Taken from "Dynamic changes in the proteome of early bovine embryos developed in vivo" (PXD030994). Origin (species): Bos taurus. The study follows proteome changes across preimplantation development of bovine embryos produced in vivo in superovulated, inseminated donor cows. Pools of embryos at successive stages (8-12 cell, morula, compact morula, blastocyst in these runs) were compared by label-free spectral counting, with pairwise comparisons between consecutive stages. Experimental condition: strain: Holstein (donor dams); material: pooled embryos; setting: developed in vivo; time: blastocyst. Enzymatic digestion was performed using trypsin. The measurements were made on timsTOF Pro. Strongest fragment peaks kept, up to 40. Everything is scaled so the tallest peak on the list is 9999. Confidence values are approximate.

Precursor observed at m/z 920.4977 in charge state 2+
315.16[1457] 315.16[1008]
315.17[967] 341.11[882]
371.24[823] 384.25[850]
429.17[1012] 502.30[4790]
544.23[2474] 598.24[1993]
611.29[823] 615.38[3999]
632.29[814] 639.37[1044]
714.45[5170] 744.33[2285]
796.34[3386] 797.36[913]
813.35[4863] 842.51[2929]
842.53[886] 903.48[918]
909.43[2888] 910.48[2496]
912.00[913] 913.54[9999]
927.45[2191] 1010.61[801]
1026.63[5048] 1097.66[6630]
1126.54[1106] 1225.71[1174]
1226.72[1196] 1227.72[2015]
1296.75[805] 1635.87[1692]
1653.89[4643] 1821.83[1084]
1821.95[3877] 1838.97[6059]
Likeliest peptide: SVQNDAQAIAQVLNQLK
Confidence in the match: 99%
Elemental formula: C78H134N24O27 | Intensity explained: 61% | Bond coverage: 11 of 16 | From protein: Desmoplakin (DSP, E1BKT9) | Position in protein: 721-737 | Precursor neutral mass: 1838.981 Da
Identified fragments: 502.30 = y4, 615.38 = y5, 714.45 = y6, 842.51 = y7, 913.54 = y8, 1026.63 = y9, 1097.66 = y10, 1225.71 = y11, 1296.75 = y12, 1653.89 = y15, 315.16 = b3, 544.23 = b5, 927.45 = b9, 1126.54 = b11, 1635.87 = y15-H2O, 598.24 = b6-NH3, 909.43 = b9-H2O, 429.17 = internal QNDA, 1226.72 = y11 13C